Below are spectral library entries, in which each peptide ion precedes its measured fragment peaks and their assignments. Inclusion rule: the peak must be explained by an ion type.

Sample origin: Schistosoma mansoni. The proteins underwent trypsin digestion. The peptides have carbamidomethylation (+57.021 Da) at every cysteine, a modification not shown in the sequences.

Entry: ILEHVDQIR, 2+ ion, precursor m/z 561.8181
84.0446 16 imm(E-H2O)
86.0968 100 imm(L/I)
102.0550 20 imm(E)
110.0714 45 imm(H)
112.0871 6 imm(R-NH3)
175.1187 30 y1
199.1801 18 a2
227.1751 7 b2
288.2031 5 y2
416.2604 14 y3
531.2890 16 y4
630.3586 21 y5
767.4154 36 y6
878.4427 8 y7-H2O
896.4567 13 y7
1009.5442 6 y8
Confidence in the match: almost certain

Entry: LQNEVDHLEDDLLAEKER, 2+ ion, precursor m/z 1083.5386
175.1187 25 y1
223.1548 5 internal HL-CO
225.1233 6 b2-NH3
226.0820 5 internal NE-H2O
242.1490 22 b2
243.1080 5 internal QN
244.0922 17 internal NE
251.1492 5 internal HL
253.0926 10 internal DH
304.1619 8 y2
338.1826 5 b3-H2O
343.1620 7 internal NEV
352.1606 5 internal VDH
356.1920 10 b3
366.1766 5 internal DHL
372.1498 6 internal QNE
432.2557 21 y3
458.1844 5 internal NEVD
485.2363 20 b4
561.3010 12 y4
632.3357 25 y5
699.3296 8 b6
745.4190 15 y6
819.3628 7 b7-NH3
836.3917 25 b7
841.4673 5 y7-NH3
858.5037 57 y7
921.4819 9 a8
949.4757 15 b8
956.5026 5 y8-NH3
973.5327 51 y8
1074.5212 9 parent-H2O²⁺
1078.5099 8 b9
1088.5583 40 y9
1193.5444 8 b10
1199.5981 8 y10-H2O
1200.5769 6 y10-NH3
1217.6028 88 y10
1308.5681 16 b11
1313.6536 5 y11-NH3
1330.6801 81 y11
1421.6450 5 b12
1467.7452 100 y12
1516.7371 7 b13-H2O
1582.7690 72 y13
1681.8445 22 y14
1924.9365 17 y16
2034.9481 13 y17-H2O
Confidence in the match: almost certain

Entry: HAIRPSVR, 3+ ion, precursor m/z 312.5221
86.0969 43 imm(L/I)
110.0714 100 imm(H)
112.0868 6 imm(R-NH3)
157.1333 10 internal AI-CO
158.0919 5 y1-NH3
175.1186 22 y1
181.1082 4 a2
185.1276 2 internal AI
209.1035 6 b2
274.1867 3 y2
304.1775 2 b3-H2O
341.2290 2 internal AIR
361.2182 3 y3
458.2693 16 y4
597.3387 6 y5-NH3
727.4550 8 y6
798.4919 35 y7
935.5501 10 parent
Confidence in the match: almost certain

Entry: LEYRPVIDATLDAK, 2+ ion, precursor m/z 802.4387
129.1024 39 y1-H2O
130.0861 21 y1-NH3
136.0755 13 imm(Y)
147.1126 37 y1
169.1332 5 internal PV-CO
197.1284 7 internal PV
200.1394 10 y2-H2O
201.1235 9 y2-NH3
215.1386 15 a2
218.1494 60 y2
229.1172 8 internal ID
243.1331 14 b2
315.1667 4 y3-H2O
320.1715 4 internal YR
330.1655 8 internal TLD
333.1760 25 y3
401.2025 4 internal IDAT
425.2404 5 internal PVID
446.2615 8 y4
547.3104 5 y5
562.2977 22 b4
618.3470 10 y6
730.4270 6 a6
758.4214 13 b6
871.5059 16 b7
986.5299 100 b8
1042.5726 12 y10
1057.5691 38 b9
1130.6200 14 a10
1140.6079 34 b10-H2O
1158.6145 42 b10
1243.7007 26 a11
1271.6979 8 b11
1361.7417 17 y12
1386.7219 86 b12
1603.8662 53 parent
Confidence in the match: almost certain

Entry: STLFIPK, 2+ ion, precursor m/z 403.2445
60.0447 11 a1
70.0657 42 imm(P)
74.0603 13 imm(T)
84.0810 21 imm(K-NH3)
86.0966 100 imm(L/I)
120.0807 30 imm(F)
129.1023 23 y1-H2O
130.0861 9 y1-NH3
147.1123 16 y1
161.0918 13 a2
171.0759 4 b2-H2O
187.1440 8 internal TL-CO
189.0866 7 b2
197.1281 3 internal TL-H2O
215.1384 4 internal TL
226.1547 9 y2-H2O
233.1640 10 internal LF-CO
244.1647 54 y2
261.1588 7 internal LF
284.1606 3 b3-H2O
357.2498 4 y3
504.3178 2 y4
Confidence in the match: almost certain